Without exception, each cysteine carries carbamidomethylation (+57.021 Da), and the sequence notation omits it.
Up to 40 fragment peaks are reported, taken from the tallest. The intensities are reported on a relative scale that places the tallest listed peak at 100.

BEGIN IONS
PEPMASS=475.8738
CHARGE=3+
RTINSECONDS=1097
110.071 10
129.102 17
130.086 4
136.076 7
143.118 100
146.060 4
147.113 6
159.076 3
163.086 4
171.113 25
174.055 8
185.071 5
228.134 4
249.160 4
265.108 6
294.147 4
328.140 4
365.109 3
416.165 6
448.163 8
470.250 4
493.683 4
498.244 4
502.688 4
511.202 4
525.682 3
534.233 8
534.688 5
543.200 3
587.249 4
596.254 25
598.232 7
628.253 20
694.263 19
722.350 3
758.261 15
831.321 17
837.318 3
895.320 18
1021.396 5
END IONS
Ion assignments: y1 at 147.113, y2 at 294.147, y5 at 598.232, y6 at 758.261, y7 at 895.320, y7(2+) at 448.163, y8(2+) at 543.200, y10(2+) at 628.253, b2 at 171.113, b3 at 228.134, y1-18 at 129.102, y1-17 at 130.086, y5-64 at 534.233, y6-64 at 694.263, y7-64 at 831.321, y7-64(2+) at 416.165, y8-64 at 1021.396, y8-64(2+) at 511.202, y8-17(2+) at 534.688, y10-64(2+) at 596.254, a2 at 143.118, internal W(+3.99)H at 328.140, internal GIW(+3.99)H at 498.244, imm(H) at 110.071
Proposed peptide: AVGIW(+3.99)HCGSCM(+15.99)K (prob. 90%)
Molecular formula: C58H92N18O18S3
Precursor mass error: -0.2 ppm
Explained intensity: 82%
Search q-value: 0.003
Protein match: Large ribosomal subunit protein eL43 (RPL37A, P61513)
Location: 51-62
Organism: Homo sapiens

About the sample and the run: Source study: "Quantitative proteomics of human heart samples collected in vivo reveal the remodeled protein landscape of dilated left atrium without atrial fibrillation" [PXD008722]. Organism: Homo sapiens. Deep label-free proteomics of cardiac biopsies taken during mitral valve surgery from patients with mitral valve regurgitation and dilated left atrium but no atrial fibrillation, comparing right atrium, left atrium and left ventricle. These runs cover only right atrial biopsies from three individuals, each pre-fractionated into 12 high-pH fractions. Experimental condition: material: right atrium biopsy; clinical group: mitral valve regurgitation; fraction: 4. Digestion: trypsin. Run on Q Exactive, fragmented with HCD.